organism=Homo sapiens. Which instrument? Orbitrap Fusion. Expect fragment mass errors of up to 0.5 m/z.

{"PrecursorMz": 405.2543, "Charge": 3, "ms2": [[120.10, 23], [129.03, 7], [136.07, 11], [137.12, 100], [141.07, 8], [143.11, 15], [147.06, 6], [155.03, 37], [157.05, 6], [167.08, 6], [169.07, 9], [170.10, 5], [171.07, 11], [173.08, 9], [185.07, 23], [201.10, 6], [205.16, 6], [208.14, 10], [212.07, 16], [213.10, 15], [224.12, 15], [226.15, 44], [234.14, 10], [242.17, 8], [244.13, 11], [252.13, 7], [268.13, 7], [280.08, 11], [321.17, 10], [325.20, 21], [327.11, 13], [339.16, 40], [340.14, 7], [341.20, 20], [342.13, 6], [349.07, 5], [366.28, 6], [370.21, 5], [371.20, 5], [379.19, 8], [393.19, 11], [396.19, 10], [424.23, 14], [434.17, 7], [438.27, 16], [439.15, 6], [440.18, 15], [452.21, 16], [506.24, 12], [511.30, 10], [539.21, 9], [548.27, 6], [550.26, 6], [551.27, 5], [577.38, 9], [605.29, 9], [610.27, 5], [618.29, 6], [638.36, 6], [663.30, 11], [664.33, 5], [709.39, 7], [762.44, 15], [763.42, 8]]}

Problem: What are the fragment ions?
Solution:
y1-18: 137.12
y1: 155.03
b3^2: 169.07
a2: 173.08
b2: 201.10
y2-18: 208.14
y2: 226.15
y3-18: 321.17
y3: 339.16
a4: 424.23
b4-18: 434.17
y4: 438.27
b4: 452.21
b6: 663.30
b6 13C: 664.33
y7: 762.44
y7 13C: 763.42

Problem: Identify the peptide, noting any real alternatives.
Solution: LSK[Label:13C(6)15N(2)]DPNIVIAK[Label:13C(6)15N(2)]
Estimated probability: 0.99
Could also be: n/a

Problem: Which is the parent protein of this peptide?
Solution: Protein disulfide-isomerase A3 (PDIA3, P30101), residues 423 to 433.

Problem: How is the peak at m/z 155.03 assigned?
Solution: At m/z 155.03: y1, corresponding to the last residue (K), charge 1+.

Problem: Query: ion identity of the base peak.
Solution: The ion observed at m/z 137.12 is y1-18. It represents the last residue (K), charge 1+ after loss of water.